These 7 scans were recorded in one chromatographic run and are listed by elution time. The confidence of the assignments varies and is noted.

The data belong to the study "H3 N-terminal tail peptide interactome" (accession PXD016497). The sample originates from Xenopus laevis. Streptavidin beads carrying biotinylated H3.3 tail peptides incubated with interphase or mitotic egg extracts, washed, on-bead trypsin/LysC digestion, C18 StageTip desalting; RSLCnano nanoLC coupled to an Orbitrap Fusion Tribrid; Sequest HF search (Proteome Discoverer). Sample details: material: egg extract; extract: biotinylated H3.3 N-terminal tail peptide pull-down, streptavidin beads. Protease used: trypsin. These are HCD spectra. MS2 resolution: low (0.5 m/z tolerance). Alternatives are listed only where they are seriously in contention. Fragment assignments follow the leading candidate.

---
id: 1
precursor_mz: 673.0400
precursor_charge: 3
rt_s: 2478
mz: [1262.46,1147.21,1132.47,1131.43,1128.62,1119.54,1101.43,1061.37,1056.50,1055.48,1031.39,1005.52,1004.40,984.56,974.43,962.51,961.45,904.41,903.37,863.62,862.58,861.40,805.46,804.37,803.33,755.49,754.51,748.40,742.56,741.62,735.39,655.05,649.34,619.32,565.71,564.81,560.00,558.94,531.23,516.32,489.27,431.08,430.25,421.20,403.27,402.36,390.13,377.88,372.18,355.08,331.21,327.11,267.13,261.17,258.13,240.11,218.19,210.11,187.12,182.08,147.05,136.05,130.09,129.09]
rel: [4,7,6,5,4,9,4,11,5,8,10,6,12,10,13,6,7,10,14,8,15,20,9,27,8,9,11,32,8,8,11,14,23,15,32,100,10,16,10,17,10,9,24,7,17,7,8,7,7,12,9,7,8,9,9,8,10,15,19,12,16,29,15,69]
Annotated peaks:
147.05,y1 +K
218.19,y2 +A
331.21,y3 +I
430.25,y4 +V
754.51,y7 +PNI
377.88,y7²⁺
984.56,y9 +DD
1055.48,y10 +A
649.34,y12²⁺ +KL
421.20,b3 +YKE
961.45,b8
1262.46,b11 +ADD
129.09,y1-H2O
403.27,b3-H2O
516.32,b4-H2O
136.05,immonium Y
431.08,y4 iso1
1056.50,y10 iso1
Proposed sequence: YKELGEKLADDPNIVIAK picked at isotope +1
Reliability: near certain
Other possibilities: none in contention
Chemical formula: C91H150N22O29 | Share of listed intensity explained: 31% | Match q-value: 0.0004 | Order not fixed by the main ion series: Y1-E3, L4-E6, K7-L8, P12-I14

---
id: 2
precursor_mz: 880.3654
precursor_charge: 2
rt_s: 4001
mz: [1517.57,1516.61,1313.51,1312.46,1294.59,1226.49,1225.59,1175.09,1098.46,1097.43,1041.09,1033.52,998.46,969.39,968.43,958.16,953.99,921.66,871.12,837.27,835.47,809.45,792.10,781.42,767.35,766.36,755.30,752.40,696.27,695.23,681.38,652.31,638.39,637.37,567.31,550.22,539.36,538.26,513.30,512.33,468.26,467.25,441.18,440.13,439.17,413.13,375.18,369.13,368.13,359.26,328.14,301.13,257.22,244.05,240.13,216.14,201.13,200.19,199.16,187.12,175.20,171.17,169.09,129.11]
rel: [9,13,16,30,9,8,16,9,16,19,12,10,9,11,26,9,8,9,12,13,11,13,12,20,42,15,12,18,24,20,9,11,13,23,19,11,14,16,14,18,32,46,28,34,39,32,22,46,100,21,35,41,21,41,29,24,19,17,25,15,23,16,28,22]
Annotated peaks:
175.20,y1 +R
637.37,y4 +DEW[Dioxidation]
837.27,y6 +SL
968.43,y7 +M
1097.43,y8 +E
1225.59,y9 +Q
1312.46,y10 +S
1516.61,y12 +GF
244.05,b2 +NE
301.13,b3 +G
375.18,y2-H2O
1294.59,y10-H2O
216.14,a2
969.39,y7 iso1
1098.46,y8 iso1
1226.49,y9 iso1
1313.51,y10 iso1
1517.57,y12 iso1
Proposed sequence: NEGFSQEMSLDEW[Dioxidation]R
Reliability: very likely
Other possibilities: none in contention
Chemical formula: C73H106N20O29S | Share of listed intensity explained: 27% | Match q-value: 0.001 | Order not fixed by the main ion series: N1-E2, S9-L10, D11-W13

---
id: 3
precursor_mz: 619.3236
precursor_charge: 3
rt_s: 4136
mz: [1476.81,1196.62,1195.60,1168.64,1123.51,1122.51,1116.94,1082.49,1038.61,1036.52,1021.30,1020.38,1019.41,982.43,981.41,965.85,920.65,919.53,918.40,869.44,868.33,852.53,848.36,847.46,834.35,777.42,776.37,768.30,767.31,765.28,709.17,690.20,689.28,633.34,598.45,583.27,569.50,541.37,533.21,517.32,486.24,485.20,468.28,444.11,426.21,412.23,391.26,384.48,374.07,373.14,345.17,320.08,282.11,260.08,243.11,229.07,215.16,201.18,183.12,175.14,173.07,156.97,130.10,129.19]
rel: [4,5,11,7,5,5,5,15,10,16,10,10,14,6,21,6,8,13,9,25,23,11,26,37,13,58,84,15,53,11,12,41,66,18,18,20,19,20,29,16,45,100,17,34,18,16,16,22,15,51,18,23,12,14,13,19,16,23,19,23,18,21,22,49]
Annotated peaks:
175.14,y1 +R
533.21,y4 +PNF
767.31,y6 +PH
868.33,y7 +T
981.41,y8 +I
1082.49,y9 +T
1195.60,y10 +L
598.45,y10²⁺
156.97,b2 +GV
485.20,b10-H2O²⁺
768.30,y6 iso1
982.43,y8 iso1
1196.62,y10 iso1
Proposed sequence: GVIDGSMLTITPHPNFR picked at isotope +1
Reliability: near certain
Other possibilities: none in contention
Chemical formula: C82H131N23O24S | Share of listed intensity explained: 24% | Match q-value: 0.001 | Order not fixed by the main ion series: G1-V2, I3-M7, P12-H13, P14-F16

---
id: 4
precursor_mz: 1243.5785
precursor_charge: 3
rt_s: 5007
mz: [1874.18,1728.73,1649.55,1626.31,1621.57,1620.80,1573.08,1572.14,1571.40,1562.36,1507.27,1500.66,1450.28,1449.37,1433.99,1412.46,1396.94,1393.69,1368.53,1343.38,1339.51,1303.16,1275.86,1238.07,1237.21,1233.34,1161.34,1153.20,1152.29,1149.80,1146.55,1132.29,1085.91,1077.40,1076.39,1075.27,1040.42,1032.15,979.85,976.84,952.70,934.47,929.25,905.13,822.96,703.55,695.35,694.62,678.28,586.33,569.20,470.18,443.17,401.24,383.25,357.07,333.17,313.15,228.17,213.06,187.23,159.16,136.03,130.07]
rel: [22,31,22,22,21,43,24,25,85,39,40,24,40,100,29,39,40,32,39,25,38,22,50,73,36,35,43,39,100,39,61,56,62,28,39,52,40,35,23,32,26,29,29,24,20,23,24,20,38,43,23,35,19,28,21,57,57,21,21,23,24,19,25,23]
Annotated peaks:
333.17,y3 +GEK
678.28,y6 +SEE
1075.27,y9 +FSY
1562.36,y14
1649.55,y15 +S
1339.51,y24²⁺
1449.37,y26²⁺ +YG
1571.40,y28²⁺ +ED
1620.80,y29²⁺ +V
1152.29,y31³⁺ +TL
1040.42,b18²⁺
357.07,b3-H2O
470.18,b4-H2O
569.20,b5-H2O
1237.21,precursor-H2O³⁺
136.03,immonium Y
1076.39,y9 iso1
Proposed sequence: WSTLVEDYGKELREGSLDSTATDVFSYSEEGEK picked at isotope +1
Reliability: very likely
Other possibilities: none in contention
Chemical formula: C162H243N39O62 | Share of listed intensity explained: 36% | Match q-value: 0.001 | Order not fixed by the main ion series: W1-S2, T3-L4, E6-D7, Y8-G9, K10-D18, T20-V24, F25-Y27, S28-E30, G31-K33

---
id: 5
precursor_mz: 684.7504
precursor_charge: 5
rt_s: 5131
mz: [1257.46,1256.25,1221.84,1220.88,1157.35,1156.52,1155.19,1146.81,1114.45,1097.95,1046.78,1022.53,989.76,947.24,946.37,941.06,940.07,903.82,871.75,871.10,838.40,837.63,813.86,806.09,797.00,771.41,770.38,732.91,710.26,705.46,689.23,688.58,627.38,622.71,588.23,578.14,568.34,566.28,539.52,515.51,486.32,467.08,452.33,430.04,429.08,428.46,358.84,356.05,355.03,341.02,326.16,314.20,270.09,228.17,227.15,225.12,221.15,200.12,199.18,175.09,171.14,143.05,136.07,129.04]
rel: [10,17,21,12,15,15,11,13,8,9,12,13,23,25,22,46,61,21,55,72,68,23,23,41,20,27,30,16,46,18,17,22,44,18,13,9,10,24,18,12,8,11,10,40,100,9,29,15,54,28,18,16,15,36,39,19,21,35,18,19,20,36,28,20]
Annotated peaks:
175.09,y1 +R
588.23,y5
806.09,y14²⁺
871.75,y15²⁺ +M
940.07,y16²⁺ +H
627.38,y16³⁺
989.76,y17²⁺ +V
1097.95,y19²⁺ +CI
1155.19,y20²⁺ +D
1220.88,y21²⁺ +M
1256.25,y22²⁺ +A
871.10,y23³⁺ +V
171.14,b2 +GL
270.09,b3 +V
452.33,b5-NH3
143.05,a2
566.28,b6-NH3 or y10²⁺
946.37,y25³⁺ or b18-H2O²⁺
Proposed sequence: GLVQANPEVAMDCIVHMTQHITSAQRAQLTR picked at isotope +1
Reliability: near certain
Other possibilities: none in contention
Chemical formula: C143H240N46O45S3 | Share of listed intensity explained: 31% | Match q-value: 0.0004 | Order not fixed by the main ion series: G1-L2, Q4-E8, C13-I14, T18-R26, A27-T30

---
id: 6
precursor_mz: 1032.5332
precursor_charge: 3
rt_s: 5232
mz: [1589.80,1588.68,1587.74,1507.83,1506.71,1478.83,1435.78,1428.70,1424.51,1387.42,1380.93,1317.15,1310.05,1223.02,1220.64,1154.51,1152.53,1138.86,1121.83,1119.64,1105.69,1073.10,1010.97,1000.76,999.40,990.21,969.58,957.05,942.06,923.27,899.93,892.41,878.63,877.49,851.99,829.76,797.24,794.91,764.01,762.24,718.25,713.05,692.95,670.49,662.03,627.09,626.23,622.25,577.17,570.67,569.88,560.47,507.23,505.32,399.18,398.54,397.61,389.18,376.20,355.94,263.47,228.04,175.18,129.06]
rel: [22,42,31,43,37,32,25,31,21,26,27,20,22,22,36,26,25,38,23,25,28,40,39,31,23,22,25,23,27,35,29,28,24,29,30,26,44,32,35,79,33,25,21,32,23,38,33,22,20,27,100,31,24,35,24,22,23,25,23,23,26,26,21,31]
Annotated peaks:
376.20,y3 +TQK
507.23,y4 +M
762.24,y7 +PSA
877.49,y8 +D
990.21,y9 +L
1119.64,y10 +E
560.47,y10²⁺
1587.74,y14
829.76,y15²⁺ +A
505.32,b10²⁺
569.88,b11²⁺ +E
626.23,b12²⁺ +I
662.03,b13²⁺ +A
1435.78,b14 +L
718.25,b14²⁺
1506.71,b15 +A
969.58,y18-H2O²⁺
892.41,b9-H2O
129.06,a1 or y1-H2O
Proposed sequence: RGIATEPQGVEIALAPEELELDPSAMTQK picked at isotope +2
Reliability: very likely
Other possibilities: none in contention
Chemical formula: C133H221N35O47S | Share of listed intensity explained: 34% | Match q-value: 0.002 | Order not fixed by the main ion series: R1-V10, P16-L19, P23-A25, T27-K29

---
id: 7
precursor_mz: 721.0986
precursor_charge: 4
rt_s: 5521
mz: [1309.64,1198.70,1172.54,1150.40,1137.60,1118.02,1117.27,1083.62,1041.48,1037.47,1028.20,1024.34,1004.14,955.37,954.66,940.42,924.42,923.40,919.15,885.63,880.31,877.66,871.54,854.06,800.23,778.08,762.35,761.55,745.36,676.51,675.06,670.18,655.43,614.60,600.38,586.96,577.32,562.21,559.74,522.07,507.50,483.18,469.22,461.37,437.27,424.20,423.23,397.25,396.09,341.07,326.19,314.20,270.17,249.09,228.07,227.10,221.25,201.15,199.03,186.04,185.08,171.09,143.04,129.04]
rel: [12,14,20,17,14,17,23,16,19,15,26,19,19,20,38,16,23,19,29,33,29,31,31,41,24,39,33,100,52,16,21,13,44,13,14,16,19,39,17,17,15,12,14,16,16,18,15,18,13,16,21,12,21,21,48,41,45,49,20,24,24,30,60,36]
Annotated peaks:
461.37,y4
562.21,y5 +T
940.42,y8 +QHI
1041.48,y9 +T
1172.54,y10 +M
586.96,y10²⁺
1309.64,y11 +H
655.43,y11²⁺
761.55,y13²⁺ +IV
1037.47,y18²⁺
1150.40,y20²⁺ +PE
871.54,y23³⁺ +QAN
171.09,b2 +GL
270.17,b3 +V
469.22,b5 +QA
923.40,y8-NH3
1028.20,y18-H2O²⁺
778.08,b15-H2O²⁺
143.04,a2
Proposed sequence: GLVQANPEVAMDC[Dioxidation]IVHMTQHITSAQR
Reliability: toss-up
Other possibilities: GLVQANPEVAM[Dioxidation]DCIVHMTQHITSAQR, long shot
Too few site-determining ions to place the modification firmly.